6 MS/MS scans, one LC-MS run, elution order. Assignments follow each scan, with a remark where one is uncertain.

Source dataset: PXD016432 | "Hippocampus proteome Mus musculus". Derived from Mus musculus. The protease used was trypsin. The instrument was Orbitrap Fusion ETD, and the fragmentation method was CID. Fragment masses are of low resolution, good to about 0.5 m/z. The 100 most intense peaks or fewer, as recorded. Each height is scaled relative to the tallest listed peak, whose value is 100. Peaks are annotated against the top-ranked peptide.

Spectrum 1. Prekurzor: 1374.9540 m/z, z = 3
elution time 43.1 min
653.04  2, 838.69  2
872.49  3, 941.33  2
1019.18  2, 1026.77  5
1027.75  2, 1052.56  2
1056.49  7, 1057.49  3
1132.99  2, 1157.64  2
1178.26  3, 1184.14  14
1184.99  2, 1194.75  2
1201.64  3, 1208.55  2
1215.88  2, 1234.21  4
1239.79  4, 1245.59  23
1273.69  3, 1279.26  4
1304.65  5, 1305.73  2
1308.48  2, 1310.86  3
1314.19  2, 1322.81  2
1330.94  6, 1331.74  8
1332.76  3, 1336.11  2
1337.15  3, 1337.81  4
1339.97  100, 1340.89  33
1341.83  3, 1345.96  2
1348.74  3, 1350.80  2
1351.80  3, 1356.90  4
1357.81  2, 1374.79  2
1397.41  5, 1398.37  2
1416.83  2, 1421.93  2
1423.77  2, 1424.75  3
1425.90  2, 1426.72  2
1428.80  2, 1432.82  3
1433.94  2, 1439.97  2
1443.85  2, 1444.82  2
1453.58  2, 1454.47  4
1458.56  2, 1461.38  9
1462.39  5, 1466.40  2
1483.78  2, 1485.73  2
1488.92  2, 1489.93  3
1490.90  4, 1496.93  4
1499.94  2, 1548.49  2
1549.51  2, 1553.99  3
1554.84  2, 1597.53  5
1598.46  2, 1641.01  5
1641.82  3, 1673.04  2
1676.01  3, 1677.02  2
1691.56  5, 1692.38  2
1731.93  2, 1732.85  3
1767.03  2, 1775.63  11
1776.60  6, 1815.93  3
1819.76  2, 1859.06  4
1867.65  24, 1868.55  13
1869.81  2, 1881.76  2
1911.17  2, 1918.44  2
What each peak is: 1304.65: y11, 1234.21: y21²⁺, 1339.97: y23²⁺ +PN, 1397.41: y24²⁺ +D, 1432.82: y25²⁺ +A, 1496.93: y27²⁺ +AG, 1597.53: y29²⁺ +SN, 1641.01: y30²⁺ +S, 1691.56: y31²⁺ +T, 1775.63: y33²⁺ +PA, 1867.65: y35²⁺ +PS, 1245.59: y35³⁺, 1859.06: b20, 1305.73: y11 isotope
Assignment: (+43.01)-ASSTPSPATSSNAGADPNTTNLRPTTYDTWC(+57.02)GVAHGC(+57.02)TR
Probability: 0.30
Other possibilities: anything else, probability 0.70

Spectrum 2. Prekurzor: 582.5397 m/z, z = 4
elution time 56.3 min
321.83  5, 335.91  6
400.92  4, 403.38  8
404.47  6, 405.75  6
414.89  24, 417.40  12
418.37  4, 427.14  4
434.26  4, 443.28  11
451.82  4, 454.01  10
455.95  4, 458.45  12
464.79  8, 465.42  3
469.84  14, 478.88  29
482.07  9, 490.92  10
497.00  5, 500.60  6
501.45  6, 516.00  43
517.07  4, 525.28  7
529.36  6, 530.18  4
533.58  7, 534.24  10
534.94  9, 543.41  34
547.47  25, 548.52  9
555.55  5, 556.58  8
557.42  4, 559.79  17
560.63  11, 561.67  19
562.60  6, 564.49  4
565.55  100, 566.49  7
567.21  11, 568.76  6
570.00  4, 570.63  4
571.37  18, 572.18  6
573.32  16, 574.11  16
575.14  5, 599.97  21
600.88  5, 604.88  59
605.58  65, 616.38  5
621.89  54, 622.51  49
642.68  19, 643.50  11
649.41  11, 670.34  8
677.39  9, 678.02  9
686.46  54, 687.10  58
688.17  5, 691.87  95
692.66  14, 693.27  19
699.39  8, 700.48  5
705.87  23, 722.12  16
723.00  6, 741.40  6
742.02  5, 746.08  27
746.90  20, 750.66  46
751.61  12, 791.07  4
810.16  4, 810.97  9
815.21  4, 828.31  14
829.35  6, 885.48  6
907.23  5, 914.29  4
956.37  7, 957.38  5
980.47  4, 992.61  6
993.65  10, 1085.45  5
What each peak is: none made
Assignment: none found

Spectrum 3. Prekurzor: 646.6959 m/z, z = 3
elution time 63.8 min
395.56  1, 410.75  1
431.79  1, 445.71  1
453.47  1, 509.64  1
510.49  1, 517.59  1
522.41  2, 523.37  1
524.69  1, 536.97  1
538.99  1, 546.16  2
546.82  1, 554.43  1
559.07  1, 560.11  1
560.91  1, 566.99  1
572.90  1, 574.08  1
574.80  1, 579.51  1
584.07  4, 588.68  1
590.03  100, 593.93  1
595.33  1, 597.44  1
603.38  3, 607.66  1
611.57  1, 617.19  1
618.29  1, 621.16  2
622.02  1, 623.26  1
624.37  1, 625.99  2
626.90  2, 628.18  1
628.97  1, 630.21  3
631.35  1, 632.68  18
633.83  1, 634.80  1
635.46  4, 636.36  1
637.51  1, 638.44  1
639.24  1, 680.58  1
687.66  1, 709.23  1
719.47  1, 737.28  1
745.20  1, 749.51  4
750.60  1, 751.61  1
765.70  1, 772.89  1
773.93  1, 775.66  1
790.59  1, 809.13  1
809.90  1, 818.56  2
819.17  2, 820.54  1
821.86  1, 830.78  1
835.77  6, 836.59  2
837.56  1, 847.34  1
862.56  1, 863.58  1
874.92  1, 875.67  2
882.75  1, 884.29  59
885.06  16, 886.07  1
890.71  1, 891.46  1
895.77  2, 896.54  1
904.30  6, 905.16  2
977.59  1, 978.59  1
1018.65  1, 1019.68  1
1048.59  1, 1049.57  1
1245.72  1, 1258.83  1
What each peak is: 635.46: y5, 749.51: y6 +N, 630.21: y11²⁺, 835.77: y15²⁺, 884.29: y16²⁺ +P, 590.03: y16³⁺, 904.30: b16²⁺, 603.38: b16³⁺, 636.36: y5 isotope, 750.60: y6 isotope
Assignment: (+43.01)-KPPAKDPLADLNIKDFL
Probability: 0.85
Other possibilities: anything else, probability 0.15
Molecular formula: C89H144N22O26; Precursor mass error: +1.9 ppm

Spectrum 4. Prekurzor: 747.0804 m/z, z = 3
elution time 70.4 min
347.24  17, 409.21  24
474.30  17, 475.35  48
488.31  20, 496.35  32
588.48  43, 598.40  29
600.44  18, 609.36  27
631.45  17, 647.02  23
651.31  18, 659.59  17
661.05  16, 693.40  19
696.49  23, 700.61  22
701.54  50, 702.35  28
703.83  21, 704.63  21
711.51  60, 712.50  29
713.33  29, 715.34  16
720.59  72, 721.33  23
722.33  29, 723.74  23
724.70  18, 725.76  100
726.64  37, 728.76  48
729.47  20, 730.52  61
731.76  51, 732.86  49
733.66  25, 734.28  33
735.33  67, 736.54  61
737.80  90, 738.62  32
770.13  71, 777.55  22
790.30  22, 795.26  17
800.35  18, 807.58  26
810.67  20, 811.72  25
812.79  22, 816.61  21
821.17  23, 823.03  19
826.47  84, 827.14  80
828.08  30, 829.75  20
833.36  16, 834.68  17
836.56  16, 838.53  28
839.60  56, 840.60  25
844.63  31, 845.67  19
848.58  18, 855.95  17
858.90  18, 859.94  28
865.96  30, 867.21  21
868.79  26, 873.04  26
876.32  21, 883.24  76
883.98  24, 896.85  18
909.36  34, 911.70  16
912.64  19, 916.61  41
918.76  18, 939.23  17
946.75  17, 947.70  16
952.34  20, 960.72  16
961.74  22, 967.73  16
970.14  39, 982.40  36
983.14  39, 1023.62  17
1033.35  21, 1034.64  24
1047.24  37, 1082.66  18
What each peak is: 347.24: y3 +AEK, 475.35: y4 +Q, 588.48: y5 +L, 701.54: y6 +I, 1034.64: y19²⁺, 598.40: b5, 711.51: b6 +L, 839.60: b7 +Q, 1082.66: b10 +GGE, 720.59: b13²⁺ +VEE, 770.13: b14²⁺ +V, 826.47: b15²⁺ +I, 883.24: b16²⁺ +L, 1047.24: b19²⁺ +QAE, 912.64: y8-NH3, 702.35: y6 isotope, 712.50: b6 isotope, 840.60: b7 isotope
Assignment: (+43.01)-KLEALLQGGEVEEVILQAEK
Probability: 0.70
Other possibilities: K(+43.01)LEALLQGGEVEEVILQAEK, probability 0.05; anything else, probability 0.25

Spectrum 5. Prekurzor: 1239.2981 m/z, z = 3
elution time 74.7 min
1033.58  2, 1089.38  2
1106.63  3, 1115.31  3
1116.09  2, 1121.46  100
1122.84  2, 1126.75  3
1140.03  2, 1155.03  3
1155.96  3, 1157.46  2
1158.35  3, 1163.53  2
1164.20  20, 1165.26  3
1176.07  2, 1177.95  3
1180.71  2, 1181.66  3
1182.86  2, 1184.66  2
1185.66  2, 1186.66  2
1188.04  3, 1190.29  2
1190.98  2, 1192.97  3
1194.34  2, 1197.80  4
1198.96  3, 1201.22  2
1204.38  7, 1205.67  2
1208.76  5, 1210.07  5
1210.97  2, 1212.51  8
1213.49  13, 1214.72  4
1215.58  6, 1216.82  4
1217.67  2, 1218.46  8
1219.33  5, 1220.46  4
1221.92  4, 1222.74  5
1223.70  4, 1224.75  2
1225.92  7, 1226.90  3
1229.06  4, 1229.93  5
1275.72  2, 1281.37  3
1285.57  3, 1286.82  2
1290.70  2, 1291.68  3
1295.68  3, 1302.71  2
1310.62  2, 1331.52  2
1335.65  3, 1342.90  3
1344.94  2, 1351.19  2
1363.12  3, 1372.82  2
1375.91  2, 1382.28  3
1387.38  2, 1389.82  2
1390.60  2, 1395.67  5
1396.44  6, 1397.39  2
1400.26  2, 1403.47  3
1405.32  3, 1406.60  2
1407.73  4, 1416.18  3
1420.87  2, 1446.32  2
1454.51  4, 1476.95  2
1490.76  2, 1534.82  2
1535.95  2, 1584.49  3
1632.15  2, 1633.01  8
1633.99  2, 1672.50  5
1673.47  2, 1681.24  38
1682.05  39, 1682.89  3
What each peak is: 1033.58: y8, 1633.01: y29²⁺, 1681.24: y30²⁺ +P, 1121.46: y30³⁺, 1164.20: y31³⁺ +K, 1534.82: b15, 1535.95: b15 isotope
Assignment: LLKPPGSDVLC(+57.02)ILGAGVQ(+0.98)AYSHYEIFTEQFSFK
Probability: 0.30
Other possibilities: anything else, probability 0.70

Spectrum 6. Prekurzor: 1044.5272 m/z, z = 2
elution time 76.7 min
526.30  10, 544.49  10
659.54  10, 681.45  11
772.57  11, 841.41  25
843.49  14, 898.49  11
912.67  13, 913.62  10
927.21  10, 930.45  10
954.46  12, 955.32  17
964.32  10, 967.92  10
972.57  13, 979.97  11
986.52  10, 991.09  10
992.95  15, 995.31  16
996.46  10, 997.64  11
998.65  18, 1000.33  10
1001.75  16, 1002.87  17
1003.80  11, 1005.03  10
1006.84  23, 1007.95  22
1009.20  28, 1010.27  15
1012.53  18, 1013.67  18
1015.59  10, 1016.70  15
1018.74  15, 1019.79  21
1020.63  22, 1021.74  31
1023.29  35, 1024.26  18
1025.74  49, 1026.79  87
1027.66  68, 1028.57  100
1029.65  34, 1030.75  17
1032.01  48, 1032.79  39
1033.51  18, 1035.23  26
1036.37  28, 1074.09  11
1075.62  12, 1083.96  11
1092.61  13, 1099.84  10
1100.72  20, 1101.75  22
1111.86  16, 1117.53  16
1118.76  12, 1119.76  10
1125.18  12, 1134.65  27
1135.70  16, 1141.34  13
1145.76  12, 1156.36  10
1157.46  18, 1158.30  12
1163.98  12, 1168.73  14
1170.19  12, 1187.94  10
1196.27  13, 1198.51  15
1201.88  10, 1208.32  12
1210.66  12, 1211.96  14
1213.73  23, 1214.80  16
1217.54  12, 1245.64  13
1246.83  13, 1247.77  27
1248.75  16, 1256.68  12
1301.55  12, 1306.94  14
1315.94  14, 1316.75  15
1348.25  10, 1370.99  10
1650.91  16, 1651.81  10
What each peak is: 681.45: y5, 841.41: y6 +C(+57.02), 954.46: y7 +L, 1117.53: y8 +Y, 1245.64: y9 +Q, 1316.75: y10 +A, 659.54: b5, 772.57: b6 +L, 843.49: b7 +A, 1134.65: b9 +QY, 1247.77: b10 +L, 1650.91: b13 +C(+57.02)NE, 1135.70: b9 isotope, 1248.75: b10 isotope, 1651.81: b13 isotope
Assignment: (+43.01)-ELLIFLAQYLC(+57.02)NEYQK
Probability: 0.40
Other possibilities: anything else, probability 0.60